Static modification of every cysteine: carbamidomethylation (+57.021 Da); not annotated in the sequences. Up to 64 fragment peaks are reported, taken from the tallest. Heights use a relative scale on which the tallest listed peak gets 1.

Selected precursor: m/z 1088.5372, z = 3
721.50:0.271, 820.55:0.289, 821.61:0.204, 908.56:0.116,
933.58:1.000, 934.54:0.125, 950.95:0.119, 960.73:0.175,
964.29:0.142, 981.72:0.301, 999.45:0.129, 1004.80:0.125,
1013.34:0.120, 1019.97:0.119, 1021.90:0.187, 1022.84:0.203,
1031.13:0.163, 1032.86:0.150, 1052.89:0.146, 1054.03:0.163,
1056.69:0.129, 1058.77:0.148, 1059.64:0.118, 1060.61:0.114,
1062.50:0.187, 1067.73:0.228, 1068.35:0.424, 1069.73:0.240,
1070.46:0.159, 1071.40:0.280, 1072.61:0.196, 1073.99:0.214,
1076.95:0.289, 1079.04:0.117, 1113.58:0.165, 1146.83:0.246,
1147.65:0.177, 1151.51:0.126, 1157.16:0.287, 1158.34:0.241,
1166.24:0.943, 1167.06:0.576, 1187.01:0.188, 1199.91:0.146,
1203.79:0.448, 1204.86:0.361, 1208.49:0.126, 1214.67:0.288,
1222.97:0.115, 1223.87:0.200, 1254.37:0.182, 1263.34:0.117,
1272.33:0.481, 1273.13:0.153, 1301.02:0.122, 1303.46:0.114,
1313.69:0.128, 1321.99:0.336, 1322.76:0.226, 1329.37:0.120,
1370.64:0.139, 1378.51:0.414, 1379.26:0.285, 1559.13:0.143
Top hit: SEDIYEIIGHEGADSETDVGNVIVVLNTFK (90%)
Modifications: none; Monoisotopic mass: 3262.5881 Da; Mass error: +0.5 ppm; Explained intensity: 39%; Bond coverage: 8 of 29; Observed mass: 3262.590 Da
Peak identities:
721.50: y6
820.55: y7
933.58: y8
1146.83: y10
1203.79: y11
981.72: b18 2+
1031.13: b19 2+
1166.24: b22 2+
1272.33: b24 2+
1321.99: b25 2+
1378.51: b26 2+
1263.34: b24-H2O 2+
934.54: y8 isotope
1147.65: y10 isotope
1204.86: y11 isotope

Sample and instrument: The sample is from Rattus norvegicus. The sample: strain: A10 (ATCC CRL-1476); material: aortic vascular smooth muscle cells; medium: high glucose DMEM with 10% fetal bovine serum; treatment: anti-beta-catenin antibody pull-down; extract: immunoprecipitate eluate. The digestion used trypsin. Precursors were fragmented using CID; instrument: LTQ Orbitrap Elite. The fragment scans are low resolution (about ±0.5 m/z).